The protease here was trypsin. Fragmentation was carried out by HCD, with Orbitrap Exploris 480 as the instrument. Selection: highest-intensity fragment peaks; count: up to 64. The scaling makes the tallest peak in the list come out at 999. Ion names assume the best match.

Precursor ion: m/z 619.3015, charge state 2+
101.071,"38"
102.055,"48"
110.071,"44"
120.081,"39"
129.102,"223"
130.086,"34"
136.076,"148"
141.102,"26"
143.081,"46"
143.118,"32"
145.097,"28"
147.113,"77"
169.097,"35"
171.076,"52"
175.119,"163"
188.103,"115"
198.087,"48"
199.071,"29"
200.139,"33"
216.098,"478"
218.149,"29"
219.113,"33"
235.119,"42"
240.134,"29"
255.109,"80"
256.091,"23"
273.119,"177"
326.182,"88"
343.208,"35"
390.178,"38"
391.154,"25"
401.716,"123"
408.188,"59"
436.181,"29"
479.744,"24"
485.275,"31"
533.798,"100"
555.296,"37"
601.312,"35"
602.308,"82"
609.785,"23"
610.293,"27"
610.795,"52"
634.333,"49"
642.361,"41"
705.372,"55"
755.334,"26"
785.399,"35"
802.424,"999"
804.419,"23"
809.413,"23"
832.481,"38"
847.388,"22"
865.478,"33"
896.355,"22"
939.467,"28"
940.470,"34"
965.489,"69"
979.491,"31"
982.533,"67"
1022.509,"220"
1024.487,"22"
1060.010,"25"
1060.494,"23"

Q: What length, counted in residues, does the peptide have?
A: Number of residues: 11.

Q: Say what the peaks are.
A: 175.119 (y1); 634.333 (y5); 705.372 (y6); 802.424 (y7); 401.716 (y7++); 965.489 (y8); 1022.509 (y9); 216.098 (b2); 273.119 (b3); 436.181 (b4); 785.399 (y7-NH3); 198.087 (b2-H2O); 199.071 (b2-NH3); 255.109 (b3-H2O); 256.091 (b3-NH3); 188.103 (a2); 408.188 (a4); 610.293 (precursor-H2O++); 610.795 (precursor-NH3++); 141.102 (int PA-CO); 169.097 (int PA); 101.071 (immonium Q); 136.076 (immonium Y)

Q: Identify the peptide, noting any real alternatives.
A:
- NTGYPASQMIR, probability 99%

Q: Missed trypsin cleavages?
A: The peptide contains none.

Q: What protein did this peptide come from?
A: Uncharacterized protein (DWX27_22945, A0AAQ0RQQ7, Bacteroides intestinalis), residues 81 to 91.

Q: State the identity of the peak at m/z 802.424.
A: What appears at m/z 802.424 is y7, namely the last 7 residues (PASQMIR), charge 1+.